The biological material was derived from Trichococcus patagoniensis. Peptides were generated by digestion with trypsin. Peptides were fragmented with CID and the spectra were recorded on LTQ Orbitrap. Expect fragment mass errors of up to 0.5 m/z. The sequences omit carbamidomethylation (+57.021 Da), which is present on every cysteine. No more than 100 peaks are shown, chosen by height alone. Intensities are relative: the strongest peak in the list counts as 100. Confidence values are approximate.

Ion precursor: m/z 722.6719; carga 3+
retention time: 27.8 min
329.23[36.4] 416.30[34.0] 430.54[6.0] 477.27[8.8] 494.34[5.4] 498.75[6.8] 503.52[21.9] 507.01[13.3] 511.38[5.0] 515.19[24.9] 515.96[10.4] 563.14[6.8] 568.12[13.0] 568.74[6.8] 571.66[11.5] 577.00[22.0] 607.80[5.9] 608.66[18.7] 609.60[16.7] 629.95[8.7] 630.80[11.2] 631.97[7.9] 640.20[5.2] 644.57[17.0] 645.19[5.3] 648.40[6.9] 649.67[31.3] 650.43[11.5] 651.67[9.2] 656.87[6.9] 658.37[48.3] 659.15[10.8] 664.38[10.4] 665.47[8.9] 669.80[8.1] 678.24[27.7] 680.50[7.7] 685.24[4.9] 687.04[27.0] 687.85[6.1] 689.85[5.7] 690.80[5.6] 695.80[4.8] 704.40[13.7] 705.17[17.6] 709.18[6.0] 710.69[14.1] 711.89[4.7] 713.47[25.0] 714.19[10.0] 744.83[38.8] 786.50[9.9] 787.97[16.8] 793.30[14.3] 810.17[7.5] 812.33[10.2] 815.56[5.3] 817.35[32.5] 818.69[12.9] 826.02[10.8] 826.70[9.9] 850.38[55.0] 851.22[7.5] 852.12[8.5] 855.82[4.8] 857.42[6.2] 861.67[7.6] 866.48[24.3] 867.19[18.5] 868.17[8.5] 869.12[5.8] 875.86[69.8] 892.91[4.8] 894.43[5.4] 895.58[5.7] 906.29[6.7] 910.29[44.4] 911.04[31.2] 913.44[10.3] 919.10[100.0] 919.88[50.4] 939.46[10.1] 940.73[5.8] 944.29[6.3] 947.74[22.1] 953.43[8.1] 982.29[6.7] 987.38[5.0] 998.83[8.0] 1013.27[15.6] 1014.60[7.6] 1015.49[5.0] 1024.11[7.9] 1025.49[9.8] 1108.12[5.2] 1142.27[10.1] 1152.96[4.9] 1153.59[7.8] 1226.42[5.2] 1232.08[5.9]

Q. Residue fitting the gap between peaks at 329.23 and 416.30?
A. With a residue mass of 87.03, serine (S) matches the gap of 87.07.

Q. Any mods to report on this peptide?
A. No modifications to list.

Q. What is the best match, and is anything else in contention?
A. MRYSISNTAEYGDYVSGPR - 99%

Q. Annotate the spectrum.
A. 919.10 b16^2+, 875.86 b15^2+, 850.38 y8, 910.29 b16-H2O^2+, 744.83 b13^2+, 329.23 y3, 416.30 y4, 817.35 b14-H2O^2+, 678.24 y6, 515.19 y5, 1013.27 y9, 793.30 y7, 571.66 y10^2+, 826.70 b14^2+, 477.27 b8^2+, 953.43 b8, 1153.59 b10, 851.22 y8 13C

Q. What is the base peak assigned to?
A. The ion b16^2+ gives the peak at m/z 919.10; it corresponds to the first 16 residues (MRYSISNTAEYGDYVS), charge 2+.